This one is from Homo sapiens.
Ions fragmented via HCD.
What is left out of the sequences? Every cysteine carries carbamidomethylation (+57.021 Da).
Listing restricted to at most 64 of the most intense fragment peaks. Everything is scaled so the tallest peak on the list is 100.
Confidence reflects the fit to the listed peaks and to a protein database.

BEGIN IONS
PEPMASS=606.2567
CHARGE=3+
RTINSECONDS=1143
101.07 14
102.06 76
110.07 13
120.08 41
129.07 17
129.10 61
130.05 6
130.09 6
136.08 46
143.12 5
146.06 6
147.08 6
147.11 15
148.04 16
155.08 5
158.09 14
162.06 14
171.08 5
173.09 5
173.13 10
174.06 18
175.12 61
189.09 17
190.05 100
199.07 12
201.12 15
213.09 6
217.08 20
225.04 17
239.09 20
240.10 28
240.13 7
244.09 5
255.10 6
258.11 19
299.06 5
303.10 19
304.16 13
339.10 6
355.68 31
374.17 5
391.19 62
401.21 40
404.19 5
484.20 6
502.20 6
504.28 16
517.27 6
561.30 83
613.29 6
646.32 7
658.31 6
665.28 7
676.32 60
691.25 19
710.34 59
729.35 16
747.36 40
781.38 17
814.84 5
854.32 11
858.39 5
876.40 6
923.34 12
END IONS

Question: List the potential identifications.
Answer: (ac)-M(ox)EEKDYSEADGLSER
Confidence: almost certain

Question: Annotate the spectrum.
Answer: y1 = 175.12; y2 = 304.16; y3 = 391.19; y4 = 504.28; y5 = 561.30; y6 = 676.32; y7 = 747.36; y8 = 876.40; b1 = 190.05; b5 = 691.25; b6 = 854.32; y1-NH3 = 158.09; y3-NH3 = 374.17; y6-H2O = 658.31; y7-H2O = 729.35; y8-H2O = 858.39; b2-CH4SO = 255.10; b7-H2O = 923.34; a1 = 162.06; int(LS-CO) = 173.13; int(SE-CO) = 189.09; int(SE-H2O) = 199.07; int(LS) = 201.12; int(SE) = 217.08; int(ADG) = 244.09; E immonium = 102.06; Y immonium = 136.08

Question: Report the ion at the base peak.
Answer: Peak at m/z 190.05, assigned b1: the first residue (M), charge 1+.

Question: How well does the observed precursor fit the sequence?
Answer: A theoretical m/z of 606.2562 puts the error at +0.8 ppm.

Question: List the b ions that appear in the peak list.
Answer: b1, b5 and b6.